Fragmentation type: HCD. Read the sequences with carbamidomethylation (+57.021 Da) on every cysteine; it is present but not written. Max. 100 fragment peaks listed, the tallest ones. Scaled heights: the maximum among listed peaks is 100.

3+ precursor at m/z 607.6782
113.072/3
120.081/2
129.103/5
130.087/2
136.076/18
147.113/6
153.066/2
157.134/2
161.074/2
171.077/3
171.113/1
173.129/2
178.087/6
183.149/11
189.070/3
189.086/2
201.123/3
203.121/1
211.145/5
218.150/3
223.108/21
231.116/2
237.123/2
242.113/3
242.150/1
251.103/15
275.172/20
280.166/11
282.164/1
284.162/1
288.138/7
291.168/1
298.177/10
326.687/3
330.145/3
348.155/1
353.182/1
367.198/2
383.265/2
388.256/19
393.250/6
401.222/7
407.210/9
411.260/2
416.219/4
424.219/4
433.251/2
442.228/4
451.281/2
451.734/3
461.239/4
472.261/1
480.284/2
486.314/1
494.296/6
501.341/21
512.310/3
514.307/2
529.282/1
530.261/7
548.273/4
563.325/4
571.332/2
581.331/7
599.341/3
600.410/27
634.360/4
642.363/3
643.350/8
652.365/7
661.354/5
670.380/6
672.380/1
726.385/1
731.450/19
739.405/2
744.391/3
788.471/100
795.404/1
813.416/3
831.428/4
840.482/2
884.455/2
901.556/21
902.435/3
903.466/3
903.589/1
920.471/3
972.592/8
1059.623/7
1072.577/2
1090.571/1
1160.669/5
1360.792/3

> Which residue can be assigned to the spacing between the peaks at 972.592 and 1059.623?
The gap amounts to 87.031; the matching residue is serine (S) at residue mass 87.032.

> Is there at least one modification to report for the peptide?
No reportable modification.

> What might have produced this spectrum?
YSPISITSALGMVLLGAK
Assignment confidence: high

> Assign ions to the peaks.
147.113 y1, 218.150 y2, 275.172 y3, 388.256 y4, 501.341 y5, 600.410 y6, 731.450 y7, 788.471 y8, 901.556 y9, 451.281 y9 2+, 972.592 y10, 1059.623 y11, 1160.669 y12, 1360.792 y14, 251.103 b2, 348.155 b3, 461.239 b4, 548.273 b5, 661.354 b6, 920.471 b9, 1090.571 b11, 129.103 y1-H2O, 130.087 y1-NH3, 201.123 y2-NH3, 672.380 y14-NH3 2+, 330.145 b3-H2O, 530.261 b5-H2O, 643.350 b6-H2O, 744.391 b7-H2O, 831.428 b8-H2O, 1072.577 b11-H2O, 223.108 a2, 161.074 int. GM-CO, 171.077 int. TS-H2O, 171.113 int. LG, 183.149 int. PI-CO, 189.070 int. GM, 189.086 int. TS, 203.121 int. MV-CO, 211.145 int. PI, 231.116 int. MV, 242.150 int. ALG, 280.166 int. SPI-H2O, 288.138 int. GMV, 298.177 int. SPI, 383.265 int. VLLG, 401.222 int. LGMV, 411.260 int. PISI, 512.310 int. PISIT, 599.341 int. PISITS, 136.076 immonium Y

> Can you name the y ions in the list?
y1, y2, y3, y4, y5, y6, y7, y8, y9, y10, y11, y12 and y14.

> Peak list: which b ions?
b2, b3, b4, b5, b6, b9 and b11.

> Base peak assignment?
m/z 788.471 is assigned as y8, that is, the last 8 residues (GMVLLGAK), charge 1+.

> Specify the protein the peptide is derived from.
Serpin B3 (SERPINB3, P29508), residues 29 to 46; it is shared, with other genes numbering 1.